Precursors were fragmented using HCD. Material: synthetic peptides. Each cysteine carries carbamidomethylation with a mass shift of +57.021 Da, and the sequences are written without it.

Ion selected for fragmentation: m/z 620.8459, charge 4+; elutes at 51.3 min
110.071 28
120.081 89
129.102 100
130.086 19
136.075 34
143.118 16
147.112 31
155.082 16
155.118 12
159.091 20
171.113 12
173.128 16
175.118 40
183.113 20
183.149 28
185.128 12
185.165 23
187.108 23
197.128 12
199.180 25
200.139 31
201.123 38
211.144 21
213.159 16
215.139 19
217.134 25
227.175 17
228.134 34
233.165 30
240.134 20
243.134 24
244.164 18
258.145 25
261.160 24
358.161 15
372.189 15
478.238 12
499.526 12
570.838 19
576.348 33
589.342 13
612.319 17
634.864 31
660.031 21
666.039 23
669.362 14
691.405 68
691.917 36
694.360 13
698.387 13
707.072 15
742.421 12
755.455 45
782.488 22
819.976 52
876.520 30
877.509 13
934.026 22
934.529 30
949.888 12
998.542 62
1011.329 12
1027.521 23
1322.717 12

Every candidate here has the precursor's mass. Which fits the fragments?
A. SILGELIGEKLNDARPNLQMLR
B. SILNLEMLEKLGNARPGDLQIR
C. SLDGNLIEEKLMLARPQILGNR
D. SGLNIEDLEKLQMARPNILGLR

(D)
Match counts for b and y ions: 3 for A, 2 for B, 6 for C and 13 for D.

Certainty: 99%
Fragment ions:
175.118  y1
240.134  b3-H2O
258.145  b3
358.161  int(IED)
372.189  b4
570.838  y10(2+)
634.864  y11(2+)
666.039  y17(3+)
691.405  y12(2+)
755.455  y13(2+)
782.488  y7
819.976  y14(2+)
876.520  y15(2+)
934.026  y16(2+)
934.529  y16(2+) isotope
998.542  y17(2+)